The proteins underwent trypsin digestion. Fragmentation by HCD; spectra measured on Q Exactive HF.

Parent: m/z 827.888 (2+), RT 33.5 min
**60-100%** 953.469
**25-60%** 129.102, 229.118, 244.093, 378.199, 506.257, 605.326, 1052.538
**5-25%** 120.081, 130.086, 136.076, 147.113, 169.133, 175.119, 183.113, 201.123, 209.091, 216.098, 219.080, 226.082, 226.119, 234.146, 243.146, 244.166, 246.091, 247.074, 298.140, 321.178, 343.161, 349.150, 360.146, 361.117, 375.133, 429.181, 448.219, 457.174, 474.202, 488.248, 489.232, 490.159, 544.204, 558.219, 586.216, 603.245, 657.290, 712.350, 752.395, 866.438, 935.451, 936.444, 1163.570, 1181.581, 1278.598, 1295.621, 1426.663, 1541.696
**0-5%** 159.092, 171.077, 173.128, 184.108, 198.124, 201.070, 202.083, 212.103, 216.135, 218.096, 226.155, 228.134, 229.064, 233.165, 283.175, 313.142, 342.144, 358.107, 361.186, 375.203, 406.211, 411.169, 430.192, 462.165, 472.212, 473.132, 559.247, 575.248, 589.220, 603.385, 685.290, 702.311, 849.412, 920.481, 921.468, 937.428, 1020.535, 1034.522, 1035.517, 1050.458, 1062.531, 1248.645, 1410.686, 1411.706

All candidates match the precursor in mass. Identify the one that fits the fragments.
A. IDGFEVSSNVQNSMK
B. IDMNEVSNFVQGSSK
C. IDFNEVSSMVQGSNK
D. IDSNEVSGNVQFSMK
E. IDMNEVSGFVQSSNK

B - IDMNEVSNFVQGSSK.

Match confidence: almost certain, 99%
Fragment assignments:
120.081  imm. F
129.102  y1-H2O
130.086  y1-NH3
147.113  y1
201.123  a2
202.083  SN internal
216.098  NE-CO internal
216.135  y2-H2O
218.096  MN-CO internal
219.080  DM-CO internal
226.082  NE-H2O internal
228.134  VQ internal
229.118  b2
234.146  y2
244.093  NE internal
246.091  MN internal
247.074  DM internal
321.178  y3
343.161  NEV internal
349.150  SNF internal
361.117  DMN internal
361.186  NFV internal
375.133  MNE internal
375.203  FVQ internal
378.199  y4
430.192  NEVS internal
448.219  VSNF internal
457.174  b4-NH3
474.202  b4
488.248  y5-H2O
489.232  y5-NH3
490.159  DMNE internal
506.257  y5
575.248  a5
586.216  b5-NH3
603.245  b5
605.326  y6
685.290  b6-NH3
702.311  b6
752.395  y7
849.412  y8-NH3
866.438  y8
935.451  y9-H2O
936.444  y9-NH3
953.469  y9
1034.522  y10-H2O
1035.517  y10-NH3
1050.458  b9
1052.538  y10
1163.570  y11-H2O
1181.581  y11
1278.598  y12-NH3
1295.621  y12
1426.663  y13
1541.696  y14